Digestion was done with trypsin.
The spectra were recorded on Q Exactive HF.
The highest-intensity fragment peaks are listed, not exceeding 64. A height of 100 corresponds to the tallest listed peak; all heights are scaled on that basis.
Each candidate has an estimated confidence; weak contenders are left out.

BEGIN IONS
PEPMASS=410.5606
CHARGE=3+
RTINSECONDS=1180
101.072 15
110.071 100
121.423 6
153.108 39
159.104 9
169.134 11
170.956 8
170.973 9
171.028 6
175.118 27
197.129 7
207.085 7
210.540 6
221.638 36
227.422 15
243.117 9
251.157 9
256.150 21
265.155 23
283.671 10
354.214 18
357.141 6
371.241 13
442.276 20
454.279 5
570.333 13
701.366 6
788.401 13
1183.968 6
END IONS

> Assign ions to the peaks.
- 101.072: imm. Q
- 110.071: imm. H
- 169.134: internal PV-CO
- 175.118: y1
- 197.129: internal PV
- 221.638: b1^2
- 256.150: b2-H2O^2
- 265.155: b2^2
- 354.214: y3-NH3
- 371.241: y3
- 442.276: b1
- 570.333: y5
- 701.366: y6
- 788.401: b4

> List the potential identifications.
[+304.2054]-HSMQAPVR
Estimated confidence: 99%

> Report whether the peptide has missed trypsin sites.
Missed sites: 0.

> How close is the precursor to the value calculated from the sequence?
Taking 410.5624 as the calculated m/z, the error equals -4.4 ppm.

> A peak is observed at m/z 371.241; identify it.
At m/z 371.241: y3, corresponding to the last 3 residues (PVR), charge 1+.